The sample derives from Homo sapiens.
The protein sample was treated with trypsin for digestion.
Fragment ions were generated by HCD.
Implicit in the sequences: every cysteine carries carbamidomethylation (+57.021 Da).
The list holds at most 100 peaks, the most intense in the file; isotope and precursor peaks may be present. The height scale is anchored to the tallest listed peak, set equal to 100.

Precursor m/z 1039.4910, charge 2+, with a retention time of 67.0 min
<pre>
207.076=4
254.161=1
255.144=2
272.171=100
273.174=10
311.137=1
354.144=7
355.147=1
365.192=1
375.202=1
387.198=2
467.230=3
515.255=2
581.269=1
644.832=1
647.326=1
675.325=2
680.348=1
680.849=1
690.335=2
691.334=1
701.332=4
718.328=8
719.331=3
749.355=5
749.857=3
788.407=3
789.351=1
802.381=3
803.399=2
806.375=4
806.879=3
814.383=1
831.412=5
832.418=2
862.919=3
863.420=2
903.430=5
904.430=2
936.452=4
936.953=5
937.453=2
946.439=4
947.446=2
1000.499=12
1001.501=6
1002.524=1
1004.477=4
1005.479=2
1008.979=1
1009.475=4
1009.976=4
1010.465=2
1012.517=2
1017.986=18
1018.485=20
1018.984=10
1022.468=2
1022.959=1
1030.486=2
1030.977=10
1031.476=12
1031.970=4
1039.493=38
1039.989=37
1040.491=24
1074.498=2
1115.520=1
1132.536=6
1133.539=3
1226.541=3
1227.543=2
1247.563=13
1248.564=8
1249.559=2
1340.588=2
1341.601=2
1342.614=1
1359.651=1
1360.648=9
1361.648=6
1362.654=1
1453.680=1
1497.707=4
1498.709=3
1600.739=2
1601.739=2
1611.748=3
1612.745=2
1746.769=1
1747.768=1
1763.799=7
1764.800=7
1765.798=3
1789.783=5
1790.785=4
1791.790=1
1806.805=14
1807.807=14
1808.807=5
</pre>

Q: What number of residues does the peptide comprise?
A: The peptide has 16 residues.

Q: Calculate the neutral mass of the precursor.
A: 2076.967 Da, where the mass equals 2 times (m/z − 1.00728).

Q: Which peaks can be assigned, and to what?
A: y_2 at 272.171 | y_3 at 387.198 | y_4 at 515.255 | y_5 at 701.332 | y_6 at 802.381 | y_7 at 903.430 | y_8 at 1004.477 | y_9 at 1132.536 | y_10 at 1247.563 | y_11 at 1360.648 | y_12 at 1497.707 | y_12^2 at 749.355 | y_13 at 1611.748 | y_13^2 at 806.375 | y_14^2 at 862.919 | y_15^2 at 936.452 | b_1 at 207.076 | b_2 at 354.144 | b_3 at 467.230 | b_4 at 581.269 | b_5 at 718.328 | b_6 at 831.412 | b_7 at 946.439 | b_8 at 1074.498 | b_14 at 1806.805 | y_2-H2O at 254.161 | y_2-NH3 at 255.144 | b_6-NH3 at 814.383 | b_14-NH3 at 1789.783 | a_5 at 690.335 | prec-H2O^2 at 1030.486 | prec-NH3^2 at 1030.977 | prec^2 at 1039.493 | internal LNH at 365.192 | internal FLN at 375.202 | y_2 iso1 at 273.174 | b_2 iso1 at 355.147 | a_5 iso1 at 691.334 | b_5 iso1 at 719.331 | y_12^2 iso1 at 749.857 | y_13^2 iso1 at 806.879 | b_6 iso1 at 832.418 | y_14^2 iso1 at 863.420 | y_7 iso1 at 904.430 | y_15^2 iso1 at 936.953 | y_15^2 iso2 at 937.453 | b_7 iso1 at 947.446 | y_8 iso1 at 1005.479 | prec-NH3^2 iso1 at 1031.476 | prec-NH3^2 iso2 at 1031.970 | prec^2 iso1 at 1039.989 | prec^2 iso2 at 1040.491 | y_9 iso1 at 1133.539 | y_10 iso1 at 1248.564 | y_10 iso2 at 1249.559 | y_11 iso1 at 1361.648 | y_11 iso2 at 1362.654 | y_12 iso1 at 1498.709 | y_13 iso1 at 1612.745 | b_14-NH3 iso1 at 1790.785 | b_14-NH3 iso2 at 1791.790 | b_14 iso1 at 1807.807 | b_14 iso2 at 1808.807

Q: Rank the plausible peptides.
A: (+43.01)-YFLNHIDQTTTWQDPR
Confidence: 99%

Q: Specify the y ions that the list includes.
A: y2, y3, y4, y5, y6, y7, y8, y9, y10, y11, y12, y13, y14 and y15.

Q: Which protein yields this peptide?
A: Transcriptional coactivator YAP1 (YAP1, P46937), residues 188 to 203.

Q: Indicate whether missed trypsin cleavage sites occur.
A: None present.